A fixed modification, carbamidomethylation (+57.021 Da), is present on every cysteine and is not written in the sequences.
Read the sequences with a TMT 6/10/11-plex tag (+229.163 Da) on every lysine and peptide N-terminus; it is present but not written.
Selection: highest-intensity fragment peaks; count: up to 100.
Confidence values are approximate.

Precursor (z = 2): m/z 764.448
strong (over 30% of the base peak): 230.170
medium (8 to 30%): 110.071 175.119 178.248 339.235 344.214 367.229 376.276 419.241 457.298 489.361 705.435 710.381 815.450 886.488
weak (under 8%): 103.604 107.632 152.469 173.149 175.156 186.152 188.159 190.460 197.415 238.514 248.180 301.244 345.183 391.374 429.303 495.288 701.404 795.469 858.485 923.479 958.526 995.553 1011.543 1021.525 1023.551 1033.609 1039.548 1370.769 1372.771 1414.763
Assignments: {"376.276": "y1 +K", "489.361": "y2 +L", "705.435": "y4 +SE", "1033.609": "y7 +TNI", "367.229": "b1 +H", "495.288": "b2 +Q", "710.381": "b4 +TN", "344.214": "y4-H2O 2+", "1021.525": "b7-H2O", "339.235": "a1", "110.071": "immonium H", "230.170": "intact tag"}
ID: HQTNISELK (confident)
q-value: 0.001
Source protein: Band 4.1-like protein 3 (EPB41L3, Q9Y2J2)

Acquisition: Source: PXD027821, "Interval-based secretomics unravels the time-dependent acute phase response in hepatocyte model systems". Material from Homo sapiens was analysed. Sample conditions: material: secretome (cell culture supernatant). The proteins were cleaved with trypsin. Data were collected on Q Exactive.